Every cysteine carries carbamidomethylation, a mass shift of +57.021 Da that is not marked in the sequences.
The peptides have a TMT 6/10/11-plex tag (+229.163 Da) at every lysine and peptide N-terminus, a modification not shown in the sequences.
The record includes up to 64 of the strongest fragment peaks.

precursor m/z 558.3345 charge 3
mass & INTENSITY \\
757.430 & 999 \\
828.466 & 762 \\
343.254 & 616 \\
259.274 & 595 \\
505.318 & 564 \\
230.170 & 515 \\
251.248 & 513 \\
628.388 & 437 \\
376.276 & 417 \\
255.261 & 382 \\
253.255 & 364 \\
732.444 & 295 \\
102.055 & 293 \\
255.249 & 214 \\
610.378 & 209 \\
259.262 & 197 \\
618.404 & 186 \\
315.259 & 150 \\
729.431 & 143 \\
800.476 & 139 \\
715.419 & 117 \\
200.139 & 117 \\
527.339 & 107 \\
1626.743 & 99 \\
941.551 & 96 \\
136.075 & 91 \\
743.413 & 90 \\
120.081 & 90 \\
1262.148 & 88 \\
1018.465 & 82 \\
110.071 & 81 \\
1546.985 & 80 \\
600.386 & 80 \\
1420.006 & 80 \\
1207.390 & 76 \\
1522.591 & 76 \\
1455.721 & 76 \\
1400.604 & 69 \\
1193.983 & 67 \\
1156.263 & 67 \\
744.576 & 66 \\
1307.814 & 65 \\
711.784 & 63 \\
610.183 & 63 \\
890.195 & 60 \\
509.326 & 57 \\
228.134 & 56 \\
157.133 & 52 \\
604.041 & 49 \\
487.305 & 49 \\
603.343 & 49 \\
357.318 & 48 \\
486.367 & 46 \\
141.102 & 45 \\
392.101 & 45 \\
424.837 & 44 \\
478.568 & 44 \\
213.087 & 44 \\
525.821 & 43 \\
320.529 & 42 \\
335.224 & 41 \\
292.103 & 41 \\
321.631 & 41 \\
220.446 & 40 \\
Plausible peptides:
  LPSTEAINLEK | confident, 99%
PTMs: only the fixed ones; Intensity explained: 59%; Backbone bonds with an ion: 9 of 10; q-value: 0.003; Termini: one end was not made by the enzyme; Order not shown by the fragments: P2-S3
Peak assignments: 757.43 -> b5 | 828.47 -> b6 | 343.25 -> b1 | 505.32 -> y2 | 230.17 -> intact tag | 628.39 -> b4 | 376.28 -> y1 | 732.44 -> y4 | 102.06 -> imm. E | 610.38 -> b4-H2O | 618.40 -> y3 | 315.26 -> a1 | 729.43 -> a5 | 800.48 -> a6 | 715.42 -> y4-NH3 | 200.14 -> IN-CO internal | 527.34 -> b3 | 941.55 -> b7 | 600.39 -> y3-H2O | 509.33 -> b3-H2O | 228.13 -> IN internal | 487.31 -> y2-H2O

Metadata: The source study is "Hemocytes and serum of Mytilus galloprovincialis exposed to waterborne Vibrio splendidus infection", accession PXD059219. Species sampled: Mytilus galloprovincialis. Recorded for this sample: run type: fraction series; material: hemocytes; tmt mix: 5 control and 5 Vibrio splendidus infected pools; fraction: high pH fraction 5. Protein cleavage by trypsin. Instrument = LTQ Orbitrap Elite.